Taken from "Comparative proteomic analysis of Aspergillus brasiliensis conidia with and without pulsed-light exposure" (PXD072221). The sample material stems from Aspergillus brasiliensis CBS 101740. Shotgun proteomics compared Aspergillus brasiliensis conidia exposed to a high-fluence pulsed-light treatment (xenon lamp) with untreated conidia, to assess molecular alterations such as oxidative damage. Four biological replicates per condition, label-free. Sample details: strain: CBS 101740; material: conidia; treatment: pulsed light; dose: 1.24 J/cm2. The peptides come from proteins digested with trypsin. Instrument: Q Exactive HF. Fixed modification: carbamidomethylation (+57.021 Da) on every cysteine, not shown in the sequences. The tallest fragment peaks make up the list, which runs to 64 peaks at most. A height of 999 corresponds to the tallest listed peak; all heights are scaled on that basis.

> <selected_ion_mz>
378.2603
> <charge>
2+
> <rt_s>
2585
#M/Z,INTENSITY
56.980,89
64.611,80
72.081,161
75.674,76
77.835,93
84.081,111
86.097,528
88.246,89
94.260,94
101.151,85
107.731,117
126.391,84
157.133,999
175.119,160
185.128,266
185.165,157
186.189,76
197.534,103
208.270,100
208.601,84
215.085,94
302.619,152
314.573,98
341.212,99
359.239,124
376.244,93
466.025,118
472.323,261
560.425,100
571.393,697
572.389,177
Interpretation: AIVLAIR - 90%
Elemental formula: C35H66N10O8
Share of listed intensity explained: 57%
Backbone bonds with an ion: 4 of 6
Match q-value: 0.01
Protein: 26S proteasome regulatory subunit RPN1 (ASPBRDRAFT_128498, A0A1L9UFP5)
Stretches of unproven order: A1-I2, A5-I6
Peak annotations: 72.08 imm V, 86.10 imm L/I, 157.13 a2, 175.12 y1, 185.13 b2, 359.24 y3, 472.32 y4, 571.39 y5